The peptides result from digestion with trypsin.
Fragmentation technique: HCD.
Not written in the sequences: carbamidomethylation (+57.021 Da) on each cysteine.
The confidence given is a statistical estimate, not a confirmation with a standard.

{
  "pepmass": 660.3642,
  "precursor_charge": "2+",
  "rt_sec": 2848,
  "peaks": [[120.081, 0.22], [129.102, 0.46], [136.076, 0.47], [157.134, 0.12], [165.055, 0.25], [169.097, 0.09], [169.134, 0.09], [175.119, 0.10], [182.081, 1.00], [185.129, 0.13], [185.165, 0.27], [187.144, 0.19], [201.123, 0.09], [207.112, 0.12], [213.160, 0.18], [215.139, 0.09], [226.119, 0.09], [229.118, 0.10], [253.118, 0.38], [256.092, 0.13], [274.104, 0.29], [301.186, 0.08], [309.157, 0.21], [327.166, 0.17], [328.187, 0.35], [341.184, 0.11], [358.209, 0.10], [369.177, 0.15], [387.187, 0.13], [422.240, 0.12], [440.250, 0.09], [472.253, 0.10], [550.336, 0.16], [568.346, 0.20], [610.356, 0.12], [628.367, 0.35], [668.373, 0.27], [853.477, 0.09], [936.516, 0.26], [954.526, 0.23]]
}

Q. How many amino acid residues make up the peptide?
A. 13 residues.

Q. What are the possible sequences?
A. GDTIKLPAGTIAY (confidence 99%)

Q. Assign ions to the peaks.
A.
136.076,imm(Y)
157.134,IA-CO internal
169.097,PA internal
182.081,y1
185.129,IA internal
187.144,TI-CO internal
215.139,TI internal
226.119,PAG internal
253.118,y2
256.092,b3-H2O
274.104,b3
327.166,PAGT internal
369.177,b4-H2O
387.187,b4
440.250,PAGTI internal
610.356,b6-H2O
628.367,b6
853.477,b9
936.516,b10-H2O
954.526,b10

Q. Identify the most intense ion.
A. At m/z 182.081 the ion is y1, which denotes the last residue (Y), charge 1+.

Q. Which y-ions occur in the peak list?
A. y1 and y2.